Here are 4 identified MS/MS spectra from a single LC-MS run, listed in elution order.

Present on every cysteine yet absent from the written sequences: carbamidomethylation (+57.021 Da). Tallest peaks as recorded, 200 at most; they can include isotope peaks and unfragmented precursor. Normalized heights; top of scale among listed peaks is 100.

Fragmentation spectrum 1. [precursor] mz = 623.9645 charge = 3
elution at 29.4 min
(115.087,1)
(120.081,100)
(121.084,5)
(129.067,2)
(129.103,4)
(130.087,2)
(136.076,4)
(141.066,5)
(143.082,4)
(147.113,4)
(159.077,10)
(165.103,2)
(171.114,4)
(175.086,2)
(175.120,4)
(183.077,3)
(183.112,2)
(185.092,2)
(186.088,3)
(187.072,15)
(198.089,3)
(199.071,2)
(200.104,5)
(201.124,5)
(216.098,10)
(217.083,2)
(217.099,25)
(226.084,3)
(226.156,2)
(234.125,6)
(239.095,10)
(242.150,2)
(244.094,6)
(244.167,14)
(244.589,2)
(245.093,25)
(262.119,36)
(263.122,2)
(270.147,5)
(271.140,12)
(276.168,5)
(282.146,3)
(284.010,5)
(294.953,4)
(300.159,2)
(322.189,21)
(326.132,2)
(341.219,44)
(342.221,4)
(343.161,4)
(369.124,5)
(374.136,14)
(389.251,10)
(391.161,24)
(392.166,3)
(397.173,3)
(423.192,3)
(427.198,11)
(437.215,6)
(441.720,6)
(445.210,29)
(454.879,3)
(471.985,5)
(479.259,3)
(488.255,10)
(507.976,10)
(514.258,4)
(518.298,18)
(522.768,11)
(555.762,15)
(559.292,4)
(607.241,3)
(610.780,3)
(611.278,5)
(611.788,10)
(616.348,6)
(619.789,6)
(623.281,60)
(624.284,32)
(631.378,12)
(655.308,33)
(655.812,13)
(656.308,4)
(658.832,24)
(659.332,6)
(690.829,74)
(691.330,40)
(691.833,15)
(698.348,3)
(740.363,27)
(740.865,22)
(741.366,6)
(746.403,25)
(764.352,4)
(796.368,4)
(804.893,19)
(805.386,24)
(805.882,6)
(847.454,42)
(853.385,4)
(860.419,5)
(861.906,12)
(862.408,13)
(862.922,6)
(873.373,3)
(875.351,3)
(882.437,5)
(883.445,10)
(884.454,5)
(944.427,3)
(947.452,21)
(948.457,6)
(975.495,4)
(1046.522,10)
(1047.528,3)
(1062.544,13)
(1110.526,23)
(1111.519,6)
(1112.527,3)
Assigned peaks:
488.255	y(5)
616.348	y(6)
860.419	y(8)
947.452	y(9)
1110.526	y(10)
555.762	y(10)^2
619.789	y(11)^2
655.308	y(12)^2
690.829	y(13)^2
740.363	y(14)^2
804.893	y(15)^2
861.906	y(16)^2
262.119	b(2)
391.161	b(3)
805.386	b(14)^2
244.094	y(3)-17
610.780	y(11)-18^2
611.278	y(11)-17^2
853.385	y(16)-17^2
245.093	b(2)-17
374.136	b(3)-17
796.368	b(14)-18^2
234.125	a(2)
115.087	int AA-28
143.082	int AA
171.114	int VA
186.088	int QG
199.071	int SE-18
200.104	int AQ
217.083	int SE
242.150	int VAA
271.140	int AAQ
343.161	int NEV
120.081	Imm-F
136.076	Imm-Y
121.084	Imm-F iso1
263.122	b(2) iso1
392.166	b(3) iso1
655.812	y(12)^2 iso1
656.308	y(12)^2 iso2
691.330	y(13)^2 iso1
691.833	y(13)^2 iso2
740.865	y(14)^2 iso1
741.366	y(14)^2 iso2
805.882	b(14)^2 iso1
862.408	y(16)^2 iso1
948.457	y(9) iso1
Assignment: FNEVAAQYSEDKARQGG (high, 99%)
Mods: none

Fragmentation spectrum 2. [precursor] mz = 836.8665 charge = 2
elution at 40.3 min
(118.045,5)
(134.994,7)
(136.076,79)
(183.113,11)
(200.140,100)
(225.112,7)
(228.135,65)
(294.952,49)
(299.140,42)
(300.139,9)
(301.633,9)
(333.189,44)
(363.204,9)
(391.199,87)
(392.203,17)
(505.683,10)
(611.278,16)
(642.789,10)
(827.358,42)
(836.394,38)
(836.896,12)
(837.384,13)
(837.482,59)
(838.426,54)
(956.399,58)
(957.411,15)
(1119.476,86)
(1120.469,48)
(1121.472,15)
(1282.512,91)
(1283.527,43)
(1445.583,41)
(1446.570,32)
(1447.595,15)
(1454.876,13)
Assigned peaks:
333.189	y(3)
611.278	y(5)
827.358	y(7)
956.399	y(8)
1119.476	y(9)
1282.512	y(10)
1445.583	y(11)
228.135	b(2)
391.199	b(3)
200.140	a(2)
363.204	a(3)
136.076	Imm-Y
392.203	b(3) iso1
Assignment: NLYYYETDYDTGR (high, 99%)
Mods: none

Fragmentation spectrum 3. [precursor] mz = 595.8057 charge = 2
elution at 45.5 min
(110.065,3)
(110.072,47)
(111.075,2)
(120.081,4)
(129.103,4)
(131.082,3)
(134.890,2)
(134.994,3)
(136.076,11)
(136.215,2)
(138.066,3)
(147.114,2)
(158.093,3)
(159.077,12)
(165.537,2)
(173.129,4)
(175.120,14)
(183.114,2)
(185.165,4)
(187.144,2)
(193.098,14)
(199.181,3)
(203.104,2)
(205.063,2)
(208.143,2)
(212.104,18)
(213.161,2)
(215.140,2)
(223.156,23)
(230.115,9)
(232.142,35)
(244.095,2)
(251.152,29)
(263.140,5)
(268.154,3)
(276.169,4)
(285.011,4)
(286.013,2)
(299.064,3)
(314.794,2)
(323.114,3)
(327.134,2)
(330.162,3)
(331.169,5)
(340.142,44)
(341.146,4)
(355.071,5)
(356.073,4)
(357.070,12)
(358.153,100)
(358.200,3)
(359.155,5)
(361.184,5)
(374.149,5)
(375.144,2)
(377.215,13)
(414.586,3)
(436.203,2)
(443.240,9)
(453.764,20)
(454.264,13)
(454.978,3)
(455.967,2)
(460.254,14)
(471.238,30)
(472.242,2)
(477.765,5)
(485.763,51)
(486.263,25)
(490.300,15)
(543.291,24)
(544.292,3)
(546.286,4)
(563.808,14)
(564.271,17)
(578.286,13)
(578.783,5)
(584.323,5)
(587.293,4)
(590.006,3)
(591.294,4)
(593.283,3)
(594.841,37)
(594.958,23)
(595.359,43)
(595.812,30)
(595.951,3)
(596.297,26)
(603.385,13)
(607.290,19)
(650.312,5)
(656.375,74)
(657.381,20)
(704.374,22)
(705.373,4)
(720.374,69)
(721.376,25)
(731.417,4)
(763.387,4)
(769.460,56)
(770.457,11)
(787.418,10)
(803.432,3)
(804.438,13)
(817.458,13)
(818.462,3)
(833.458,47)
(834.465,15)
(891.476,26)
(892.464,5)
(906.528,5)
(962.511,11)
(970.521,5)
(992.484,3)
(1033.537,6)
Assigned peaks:
175.120	y(1)
232.142	y(2)
361.184	y(3)
460.254	y(4)
607.290	y(5)
720.374	y(6)
833.458	y(7)
970.521	y(8)
485.763	y(8)^2
358.153	b(3)
471.238	b(4)
584.323	b(5)
158.093	y(1)-17
543.291	y(5)-64
656.375	y(6)-64
769.460	y(7)-64
453.764	y(8)-64^2
340.142	b(3)-18
193.098	a(2)
330.162	a(3)
443.240	a(4)
563.808	prec-64^2
587.293	prec-17^2
223.156	int HI-28
251.152	int HI
110.072	Imm-H
136.076	Imm-Y
111.075	Imm-H iso1
341.146	b(3)-18 iso1
359.155	b(3) iso1
454.264	y(8)-64^2 iso1
472.242	b(4) iso1
486.263	y(8)^2 iso1
544.292	y(5)-64 iso1
657.381	y(6)-64 iso1
721.376	y(6) iso1
770.457	y(7)-64 iso1
834.465	y(7) iso1
Assignment: GYHIIM[Oxidation]VEGR (high, 99%)
Mods: oxidation on M6

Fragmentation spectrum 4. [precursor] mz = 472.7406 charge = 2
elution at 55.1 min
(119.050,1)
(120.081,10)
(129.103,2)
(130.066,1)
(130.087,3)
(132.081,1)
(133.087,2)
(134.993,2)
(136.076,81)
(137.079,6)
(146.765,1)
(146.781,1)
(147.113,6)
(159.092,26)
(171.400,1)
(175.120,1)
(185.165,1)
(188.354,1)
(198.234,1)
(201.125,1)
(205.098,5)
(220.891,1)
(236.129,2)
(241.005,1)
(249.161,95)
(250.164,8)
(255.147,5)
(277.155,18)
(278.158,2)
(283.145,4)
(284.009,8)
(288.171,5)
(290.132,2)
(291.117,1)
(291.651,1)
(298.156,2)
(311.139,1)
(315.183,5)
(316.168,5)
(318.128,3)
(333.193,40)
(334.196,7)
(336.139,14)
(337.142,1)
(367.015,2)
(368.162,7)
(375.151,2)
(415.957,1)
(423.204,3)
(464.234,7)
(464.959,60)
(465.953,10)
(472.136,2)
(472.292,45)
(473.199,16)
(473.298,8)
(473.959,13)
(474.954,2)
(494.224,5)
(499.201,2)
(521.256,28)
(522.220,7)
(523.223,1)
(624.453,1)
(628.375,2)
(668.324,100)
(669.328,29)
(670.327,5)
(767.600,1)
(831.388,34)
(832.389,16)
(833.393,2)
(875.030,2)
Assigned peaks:
147.113	y(1)
333.193	y(2)
464.234	y(3)
521.256	y(4)
668.324	y(5)
831.388	y(6)
277.155	b(2)
129.103	y(1)-18
130.087	y(1)-17
315.183	y(2)-18
316.168	y(2)-17
249.161	a(2)
205.098	int FG
283.145	int YF-28
290.132	int MW-28
311.139	int YF
318.128	int MW
336.139	int FGM
368.162	int YFG
375.151	int GMW
499.201	int YFGM
522.220	int FGMW
120.081	Imm-F
136.076	Imm-Y
159.092	Imm-W
137.079	Imm-Y iso1
250.164	a(2) iso1
278.158	b(2) iso1
334.196	y(2) iso1
337.142	int FGM iso1
523.223	int FGMW iso1
669.328	y(5) iso1
670.327	y(5) iso2
832.389	y(6) iso1
833.393	y(6) iso2
Assignment: LYFGMWK (high, 99%)
Mods: none

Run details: The sample was obtained from Homo sapiens. The peptide ions were fragmented by HCD.